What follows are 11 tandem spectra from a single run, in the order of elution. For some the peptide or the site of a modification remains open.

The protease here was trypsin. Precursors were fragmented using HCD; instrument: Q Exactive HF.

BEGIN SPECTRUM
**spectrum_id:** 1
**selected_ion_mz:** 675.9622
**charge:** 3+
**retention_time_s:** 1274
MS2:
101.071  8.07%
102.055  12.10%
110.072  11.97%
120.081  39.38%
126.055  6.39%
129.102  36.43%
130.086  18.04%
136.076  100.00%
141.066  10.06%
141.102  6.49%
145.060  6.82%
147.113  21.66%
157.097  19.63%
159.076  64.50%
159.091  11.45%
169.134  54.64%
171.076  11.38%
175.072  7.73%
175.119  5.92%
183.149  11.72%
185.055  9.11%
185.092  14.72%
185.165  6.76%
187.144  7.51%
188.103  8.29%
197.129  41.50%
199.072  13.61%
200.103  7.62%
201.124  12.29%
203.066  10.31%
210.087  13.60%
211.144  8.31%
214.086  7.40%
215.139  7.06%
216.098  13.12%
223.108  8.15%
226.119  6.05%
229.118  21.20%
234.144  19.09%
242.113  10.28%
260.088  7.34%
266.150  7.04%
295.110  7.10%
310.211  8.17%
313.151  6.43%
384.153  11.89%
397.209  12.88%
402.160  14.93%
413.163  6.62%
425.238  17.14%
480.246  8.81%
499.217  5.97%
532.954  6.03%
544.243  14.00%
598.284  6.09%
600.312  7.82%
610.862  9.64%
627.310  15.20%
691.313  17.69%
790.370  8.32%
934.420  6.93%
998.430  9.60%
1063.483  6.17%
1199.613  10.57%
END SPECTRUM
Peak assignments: 120.081 immonium F; 129.102 y1-H2O; 130.086 y1-NH3; 136.076 immonium Y; 147.113 y1; 188.103 a2; 199.072 b2-NH3; 216.098 b2; 234.144 y2; 260.088 internal SDG; 310.211 internal PVL; 384.153 b3-H2O; 397.209 y3; 402.160 b3; 425.238 internal PVLD; 480.246 y4-CH4SO; 499.217 b4; 544.243 y4; 598.284 b5; 627.310 y5-CH4SO; 691.313 y5; 998.430 y8
Likeliest peptide: NTE(cam)PVLDSDGSYFM(ox)YSK, 0.85
Mods: carbamidomethylation on E3 and oxidation on M14

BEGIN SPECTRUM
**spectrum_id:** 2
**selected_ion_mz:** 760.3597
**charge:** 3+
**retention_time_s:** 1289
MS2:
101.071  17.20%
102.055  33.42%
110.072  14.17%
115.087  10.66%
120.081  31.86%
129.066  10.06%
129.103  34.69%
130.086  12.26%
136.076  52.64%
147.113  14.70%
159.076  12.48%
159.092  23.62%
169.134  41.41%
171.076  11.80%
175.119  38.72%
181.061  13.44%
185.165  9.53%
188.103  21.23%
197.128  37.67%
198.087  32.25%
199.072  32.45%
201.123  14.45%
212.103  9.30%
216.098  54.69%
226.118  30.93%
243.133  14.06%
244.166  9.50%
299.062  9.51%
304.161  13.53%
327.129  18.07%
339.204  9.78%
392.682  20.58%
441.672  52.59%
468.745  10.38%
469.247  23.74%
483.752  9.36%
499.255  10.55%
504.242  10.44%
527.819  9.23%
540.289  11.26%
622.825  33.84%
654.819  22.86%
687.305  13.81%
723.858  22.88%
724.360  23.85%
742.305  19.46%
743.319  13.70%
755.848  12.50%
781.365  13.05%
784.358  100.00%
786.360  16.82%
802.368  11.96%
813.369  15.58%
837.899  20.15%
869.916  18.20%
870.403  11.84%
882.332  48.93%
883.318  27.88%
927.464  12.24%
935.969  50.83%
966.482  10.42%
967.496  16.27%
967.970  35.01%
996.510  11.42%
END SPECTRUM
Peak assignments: 102.055 immonium E; 120.081 immonium F; 136.076 immonium Y; 175.119 y1; 188.103 a2; 198.087 b2-H2O; 199.072 b2-NH3; 216.098 b2; 327.129 b3-H2O; 654.819 y10(2+); 755.848 y12(2+); 813.369 y13(2+); 869.916 y14(2+); 967.970 y16(2+)
Likeliest peptide: NTEPVLDSDGSYFM(cam)YSKLR, 0.30 or NTEPVLDSDGSYFMYSK(cam)LR, 0.05
Same sequence; the site is what is uncertain.

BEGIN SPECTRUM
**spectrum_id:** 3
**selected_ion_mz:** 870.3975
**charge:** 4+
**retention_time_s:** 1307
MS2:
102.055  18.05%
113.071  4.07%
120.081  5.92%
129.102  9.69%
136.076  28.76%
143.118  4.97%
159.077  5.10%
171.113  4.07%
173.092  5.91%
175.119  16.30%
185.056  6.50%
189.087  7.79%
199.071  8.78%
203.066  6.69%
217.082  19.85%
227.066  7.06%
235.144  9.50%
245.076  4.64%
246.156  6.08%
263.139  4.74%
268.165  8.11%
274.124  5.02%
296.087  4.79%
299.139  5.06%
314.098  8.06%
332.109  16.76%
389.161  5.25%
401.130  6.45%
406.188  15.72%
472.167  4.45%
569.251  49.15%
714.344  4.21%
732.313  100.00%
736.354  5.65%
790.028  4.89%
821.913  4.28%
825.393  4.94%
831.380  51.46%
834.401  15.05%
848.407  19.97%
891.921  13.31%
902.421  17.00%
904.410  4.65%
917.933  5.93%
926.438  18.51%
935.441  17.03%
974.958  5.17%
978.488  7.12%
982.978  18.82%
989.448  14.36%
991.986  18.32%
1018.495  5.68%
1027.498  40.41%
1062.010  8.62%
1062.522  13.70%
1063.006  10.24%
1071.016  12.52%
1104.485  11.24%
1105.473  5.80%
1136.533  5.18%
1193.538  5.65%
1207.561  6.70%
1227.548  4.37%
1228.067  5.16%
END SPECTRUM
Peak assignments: 102.055 immonium E; 136.076 immonium Y; 143.118 internal AV-CO; 159.077 internal SA; 171.113 internal AV; 173.092 b2; 175.119 y1; 185.056 internal DS-H2O; 189.087 internal ST; 199.071 internal SE-H2O; 203.066 internal DS; 217.082 internal SE; 227.066 internal ED-H2O; 235.144 internal VY-CO; 245.076 internal ED; 246.156 y2; 263.139 internal VY; 314.098 internal SED-H2O; 332.109 internal SED; 389.161 y3-NH3; 406.188 y3; 569.251 y4; 732.313 y5; 831.380 y6; 834.401 b8; 902.421 y7; 904.410 b9-NH3; 989.448 y8; 1071.016 b20-NH3(2+); 1104.485 y9
Likeliest peptide: ATMTVDKSSSTAYMELARLTSEDSAVYYC(cam)AR at M+1, 0.90
Mods: carbamidomethylation on C29

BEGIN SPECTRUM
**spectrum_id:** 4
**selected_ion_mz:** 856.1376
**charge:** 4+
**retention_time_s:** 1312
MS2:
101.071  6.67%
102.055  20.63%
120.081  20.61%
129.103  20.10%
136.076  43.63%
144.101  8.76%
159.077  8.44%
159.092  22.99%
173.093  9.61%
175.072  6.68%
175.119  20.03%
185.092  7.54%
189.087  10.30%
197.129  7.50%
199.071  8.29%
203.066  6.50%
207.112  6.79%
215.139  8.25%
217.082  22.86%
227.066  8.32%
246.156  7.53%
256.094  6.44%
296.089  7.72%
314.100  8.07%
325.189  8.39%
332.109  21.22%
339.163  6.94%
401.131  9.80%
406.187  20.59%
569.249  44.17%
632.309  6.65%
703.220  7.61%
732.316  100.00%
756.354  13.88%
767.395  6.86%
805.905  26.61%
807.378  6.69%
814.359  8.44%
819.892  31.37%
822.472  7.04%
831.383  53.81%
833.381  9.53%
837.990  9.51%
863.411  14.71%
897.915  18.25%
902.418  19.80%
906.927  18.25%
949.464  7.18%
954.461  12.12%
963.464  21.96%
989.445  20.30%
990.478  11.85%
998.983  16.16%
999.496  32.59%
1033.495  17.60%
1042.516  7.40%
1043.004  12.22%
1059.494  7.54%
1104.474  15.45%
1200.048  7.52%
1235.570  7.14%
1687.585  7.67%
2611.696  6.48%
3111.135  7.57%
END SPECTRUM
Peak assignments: 102.055 immonium E; 136.076 immonium Y; 173.093 b2; 175.119 y1; 246.156 y2; 314.100 internal SED-H2O; 332.109 internal SED; 406.187 y3; 569.249 y4; 732.316 y5; 814.359 y6-NH3; 831.383 y6; 902.418 y7; 989.445 y8; 1104.474 y9
Likeliest peptide: ATLTVDKSSSATYM(ox)Q(deam)LSTPTSEDSAVYYC(cam)AR at M+1, 0.55 or ATLTVDKSSSATYM(ox)QLSTPTSEDSAVYYC(cam)AR at M+2, 0.35
The extra dalton could be deamidation or an isotope peak.

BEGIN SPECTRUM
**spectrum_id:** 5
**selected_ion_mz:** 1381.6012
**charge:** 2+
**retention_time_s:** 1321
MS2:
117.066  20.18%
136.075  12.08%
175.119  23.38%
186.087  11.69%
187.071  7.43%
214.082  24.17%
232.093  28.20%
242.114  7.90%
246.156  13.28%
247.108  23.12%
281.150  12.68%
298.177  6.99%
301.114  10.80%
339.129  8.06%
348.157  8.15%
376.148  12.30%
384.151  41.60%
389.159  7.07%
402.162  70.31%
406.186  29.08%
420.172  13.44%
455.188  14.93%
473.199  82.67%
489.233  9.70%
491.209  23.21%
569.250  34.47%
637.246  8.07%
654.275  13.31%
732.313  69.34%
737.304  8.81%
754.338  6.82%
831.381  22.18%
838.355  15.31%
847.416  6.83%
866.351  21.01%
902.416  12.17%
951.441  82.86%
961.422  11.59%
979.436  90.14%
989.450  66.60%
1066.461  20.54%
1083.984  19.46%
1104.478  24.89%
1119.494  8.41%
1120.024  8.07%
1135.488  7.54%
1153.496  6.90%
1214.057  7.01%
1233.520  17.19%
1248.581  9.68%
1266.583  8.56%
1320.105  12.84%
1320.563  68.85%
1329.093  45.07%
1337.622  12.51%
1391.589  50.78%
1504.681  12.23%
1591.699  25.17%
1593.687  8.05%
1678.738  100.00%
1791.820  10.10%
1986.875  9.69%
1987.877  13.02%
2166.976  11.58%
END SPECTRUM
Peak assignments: 117.066 a1; 136.075 immonium Y; 175.119 y1; 214.082 b2-H2O; 232.093 b2; 246.156 y2; 301.114 b3-H2O; 389.159 y3-NH3; 402.162 b4-H2O; 406.186 y3; 420.172 b4; 473.199 b5-H2O; 491.209 b5; 569.250 y4; 654.275 b6; 732.313 y5; 831.381 y6; 902.416 y7; 989.450 y8; 1104.478 y9; 1233.520 y10; 1320.563 y11
Likeliest peptide: (cam)-SSSTAYMELNSLTSEDSAVYYC(cam)AR, 0.75

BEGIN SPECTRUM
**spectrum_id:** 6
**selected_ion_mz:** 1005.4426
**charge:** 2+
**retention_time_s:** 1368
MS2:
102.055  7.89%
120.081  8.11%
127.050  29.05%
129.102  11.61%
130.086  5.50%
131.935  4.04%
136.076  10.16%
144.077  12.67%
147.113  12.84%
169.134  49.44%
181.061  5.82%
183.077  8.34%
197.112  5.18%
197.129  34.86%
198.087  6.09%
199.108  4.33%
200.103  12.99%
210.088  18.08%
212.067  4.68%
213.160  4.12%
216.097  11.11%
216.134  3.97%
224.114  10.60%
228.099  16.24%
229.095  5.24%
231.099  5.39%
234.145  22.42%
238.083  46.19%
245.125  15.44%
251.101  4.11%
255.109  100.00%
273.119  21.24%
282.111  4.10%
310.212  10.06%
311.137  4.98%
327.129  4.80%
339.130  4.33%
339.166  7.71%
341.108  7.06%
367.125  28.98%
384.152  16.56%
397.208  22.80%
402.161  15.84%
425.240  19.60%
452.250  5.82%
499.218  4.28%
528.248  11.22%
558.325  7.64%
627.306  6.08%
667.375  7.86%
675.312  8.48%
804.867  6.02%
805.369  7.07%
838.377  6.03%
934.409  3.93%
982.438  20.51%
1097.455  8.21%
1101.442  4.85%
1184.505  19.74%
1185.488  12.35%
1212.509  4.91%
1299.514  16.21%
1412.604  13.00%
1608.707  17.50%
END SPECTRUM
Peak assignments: 102.055 immonium E; 120.081 immonium F; 129.102 y1-H2O; 130.086 y1-NH3; 136.076 immonium Y; 144.077 a1; 147.113 y1; 169.134 internal PV-CO; 197.129 internal PV; 213.160 internal VL; 216.134 y2-H2O; 231.099 internal TE; 234.145 y2; 245.125 a2; 251.101 internal SY; 255.109 b2-H2O; 273.119 b2; 310.212 internal PVL; 311.137 internal YF; 384.152 b3-H2O; 397.208 y3; 402.161 b3; 425.240 internal PVLD; 499.218 b4; 528.248 y4; 675.312 y5; 804.867 y14(2+); 805.369 y14(2+) 13C; 838.377 y6; 982.438 y8; 1097.455 y9; 1184.505 y10; 1299.514 y11; 1412.604 y12; 1608.707 y14
Likeliest peptide: (cam)-NTEPVLDSDGSYFMYSK, 0.70

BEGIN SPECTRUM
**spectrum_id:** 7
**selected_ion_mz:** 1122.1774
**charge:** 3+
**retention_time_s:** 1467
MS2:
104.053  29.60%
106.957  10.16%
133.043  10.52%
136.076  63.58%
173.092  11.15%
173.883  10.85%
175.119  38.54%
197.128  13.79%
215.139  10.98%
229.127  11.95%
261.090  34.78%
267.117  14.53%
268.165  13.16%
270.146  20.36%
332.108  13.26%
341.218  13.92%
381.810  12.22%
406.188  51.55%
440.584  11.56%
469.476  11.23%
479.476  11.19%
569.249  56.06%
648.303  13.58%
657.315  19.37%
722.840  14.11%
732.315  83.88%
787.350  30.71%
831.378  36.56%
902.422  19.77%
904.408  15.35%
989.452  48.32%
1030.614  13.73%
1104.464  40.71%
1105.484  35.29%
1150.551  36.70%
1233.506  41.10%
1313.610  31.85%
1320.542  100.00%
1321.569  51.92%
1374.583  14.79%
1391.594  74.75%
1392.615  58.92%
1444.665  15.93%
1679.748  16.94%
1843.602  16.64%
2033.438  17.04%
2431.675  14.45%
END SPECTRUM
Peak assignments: 104.053 immonium M; 133.043 immonium C(cam); 136.076 immonium Y; 173.092 b2; 175.119 y1; 197.128 internal TL-H2O; 215.139 internal TL; 229.127 y2-NH3; 268.165 b3-H2O; 332.108 internal SED; 406.188 y3; 569.249 y4; 722.840 b14(2+); 732.315 y5; 787.350 b15(2+); 831.378 y6; 902.422 y7; 989.452 y8; 1104.464 y9; 1233.506 y10; 1320.542 y11; 1374.583 y12-NH3; 1391.594 y12; 1444.665 b14
Likeliest peptide: ATLTADKSSSTAYM(ox)Q(deam)LSSLASEDSAVYYC(cam)AR, 0.85
Mods: oxidation on M14, deamidation on Q15 and carbamidomethylation on C29

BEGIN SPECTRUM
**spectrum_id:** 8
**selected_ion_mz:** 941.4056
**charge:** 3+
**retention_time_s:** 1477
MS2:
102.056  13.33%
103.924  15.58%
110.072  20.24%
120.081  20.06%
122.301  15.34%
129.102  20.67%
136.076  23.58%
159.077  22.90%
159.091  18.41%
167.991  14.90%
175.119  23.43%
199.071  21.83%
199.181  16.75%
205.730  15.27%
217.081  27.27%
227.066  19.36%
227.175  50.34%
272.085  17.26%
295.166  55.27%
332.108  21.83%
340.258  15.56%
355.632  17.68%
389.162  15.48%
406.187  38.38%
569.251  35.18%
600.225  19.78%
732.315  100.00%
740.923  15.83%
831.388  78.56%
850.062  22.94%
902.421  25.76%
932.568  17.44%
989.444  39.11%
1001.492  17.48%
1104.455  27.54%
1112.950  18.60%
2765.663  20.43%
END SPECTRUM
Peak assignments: 102.056 immonium E; 136.076 immonium Y; 175.119 y1; 332.108 internal SED; 389.162 y3-NH3; 406.187 y3; 569.251 y4; 732.315 y5; 831.388 y6; 902.421 y7; 989.444 y8
Likeliest peptide: TSSSTAYM(ox)ELNSLTSEDSAVYYC(cam)AR, 0.90
Mods: oxidation on M8 and carbamidomethylation on C23
Termini: one end was not made by the enzyme

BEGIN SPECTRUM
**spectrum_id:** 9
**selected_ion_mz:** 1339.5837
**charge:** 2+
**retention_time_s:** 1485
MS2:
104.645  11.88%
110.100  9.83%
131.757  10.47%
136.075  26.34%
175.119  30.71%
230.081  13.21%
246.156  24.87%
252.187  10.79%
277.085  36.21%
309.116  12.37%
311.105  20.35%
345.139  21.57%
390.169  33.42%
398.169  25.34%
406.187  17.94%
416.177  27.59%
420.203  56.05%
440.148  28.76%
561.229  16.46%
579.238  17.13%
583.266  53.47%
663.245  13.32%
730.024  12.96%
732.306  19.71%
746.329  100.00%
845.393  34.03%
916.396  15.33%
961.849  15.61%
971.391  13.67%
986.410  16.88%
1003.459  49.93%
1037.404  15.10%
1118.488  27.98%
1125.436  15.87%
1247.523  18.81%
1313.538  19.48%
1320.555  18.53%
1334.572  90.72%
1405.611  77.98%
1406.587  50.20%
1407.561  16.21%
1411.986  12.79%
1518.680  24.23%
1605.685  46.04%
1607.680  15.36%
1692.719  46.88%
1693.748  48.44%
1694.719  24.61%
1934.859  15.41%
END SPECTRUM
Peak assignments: 136.075 immonium Y; 175.119 y1; 246.156 y2; 345.139 b4-H2O; 416.177 b5-H2O; 420.203 y3; 579.238 b6-H2O; 583.266 y4; 746.329 y5; 845.393 y6; 1003.459 y8; 1118.488 y9; 1247.523 y10; 1334.572 y11
Likeliest peptide: SSSTAYMDLSSLTSEDSAVYYC(pam)AR, 0.40

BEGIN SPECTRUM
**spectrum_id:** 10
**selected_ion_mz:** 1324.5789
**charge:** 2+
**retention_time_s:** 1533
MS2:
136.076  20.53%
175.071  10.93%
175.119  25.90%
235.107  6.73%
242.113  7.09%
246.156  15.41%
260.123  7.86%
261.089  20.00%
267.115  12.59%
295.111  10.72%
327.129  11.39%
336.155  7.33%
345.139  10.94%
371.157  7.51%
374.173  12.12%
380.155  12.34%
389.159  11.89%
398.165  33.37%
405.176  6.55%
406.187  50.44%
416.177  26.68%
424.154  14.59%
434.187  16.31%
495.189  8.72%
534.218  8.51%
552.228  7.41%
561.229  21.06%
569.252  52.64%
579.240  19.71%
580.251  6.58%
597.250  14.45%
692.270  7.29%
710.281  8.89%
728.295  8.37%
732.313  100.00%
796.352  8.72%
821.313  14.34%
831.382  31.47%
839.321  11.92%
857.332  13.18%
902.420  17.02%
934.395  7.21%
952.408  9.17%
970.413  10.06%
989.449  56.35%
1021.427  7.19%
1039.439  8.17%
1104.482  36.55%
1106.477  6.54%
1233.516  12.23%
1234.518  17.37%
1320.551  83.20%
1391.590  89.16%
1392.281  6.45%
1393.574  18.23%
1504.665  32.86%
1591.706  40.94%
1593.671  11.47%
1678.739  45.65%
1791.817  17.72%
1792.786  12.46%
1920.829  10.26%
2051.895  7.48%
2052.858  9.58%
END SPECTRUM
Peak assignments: 136.076 immonium Y; 175.071 b2; 175.119 y1; 235.107 internal AY; 242.113 internal STA-H2O; 246.156 y2; 260.123 internal STA; 261.089 internal MQ(deam); 267.115 internal YM-CO; 295.111 internal YM; 336.155 internal TAY; 345.139 b4-H2O; 374.173 internal MQ(deam)L; 389.159 y3-NH3; 406.187 y3; 416.177 b5-H2O; 424.154 internal YMQ(deam); 434.187 b5; 495.189 internal AYMQ(deam); 552.228 y4-NH3; 569.252 y4; 579.240 b6-H2O; 597.250 b6; 710.281 b7-H2O; 728.295 b7; 732.313 y5; 796.352 y14(2+); 831.382 y6; 839.321 b8-H2O; 857.332 b8; 902.420 y7; 952.408 b9-H2O; 970.413 b9; 989.449 y8; 1039.439 b10-H2O; 1104.482 y9; 1233.516 y10; 1234.518 y10 13C; 1320.551 y11; 1391.590 y12; 1504.665 y13; 1591.706 y14; 1678.739 y15; 1791.817 y16; 2051.895 y18
Likeliest peptide: SSSTAYMQ(deam)LSSLASEDSAVYYC(cam)AR, 0.99
Mods: deamidation on Q8 and carbamidomethylation on C22

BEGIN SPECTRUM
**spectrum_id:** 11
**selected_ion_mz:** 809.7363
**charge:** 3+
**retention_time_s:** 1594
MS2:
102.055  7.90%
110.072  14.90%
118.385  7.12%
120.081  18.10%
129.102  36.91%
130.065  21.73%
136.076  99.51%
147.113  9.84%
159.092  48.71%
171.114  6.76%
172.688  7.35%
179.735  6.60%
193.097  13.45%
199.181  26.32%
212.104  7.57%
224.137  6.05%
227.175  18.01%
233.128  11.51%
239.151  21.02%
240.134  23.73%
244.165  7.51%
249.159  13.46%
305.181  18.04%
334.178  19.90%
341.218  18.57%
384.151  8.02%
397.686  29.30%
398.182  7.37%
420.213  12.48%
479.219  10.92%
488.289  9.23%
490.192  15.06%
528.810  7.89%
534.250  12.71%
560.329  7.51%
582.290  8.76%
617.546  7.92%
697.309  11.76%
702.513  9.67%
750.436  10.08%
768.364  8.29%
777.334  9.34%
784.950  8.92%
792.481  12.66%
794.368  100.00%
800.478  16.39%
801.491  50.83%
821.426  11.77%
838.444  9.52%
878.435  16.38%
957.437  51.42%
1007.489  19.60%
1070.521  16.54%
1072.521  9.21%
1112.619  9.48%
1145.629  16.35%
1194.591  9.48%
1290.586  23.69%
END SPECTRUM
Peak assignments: 102.055 immonium E; 120.081 b2-H2O(2+); 129.102 y1-H2O; 136.076 immonium Y; 147.113 y1; 159.092 immonium W; 171.114 internal GL; 239.151 b2-H2O; 240.134 b2-NH3; 305.181 y3; 334.178 internal IGY; 397.686 y7(2+); 420.213 y4; 479.219 y8(2+); 490.192 internal PYND; 534.250 y5; 582.290 internal PGQGLE; 697.309 y6; 777.334 y7-NH3; 794.368 y7; 821.426 b8-NH3; 838.444 b8; 957.437 y8; 1007.489 b9-NH3; 1070.521 y9; 1290.586 y11
Likeliest peptide: QKPGQGLEWIGYIYPYNDGTK, 0.75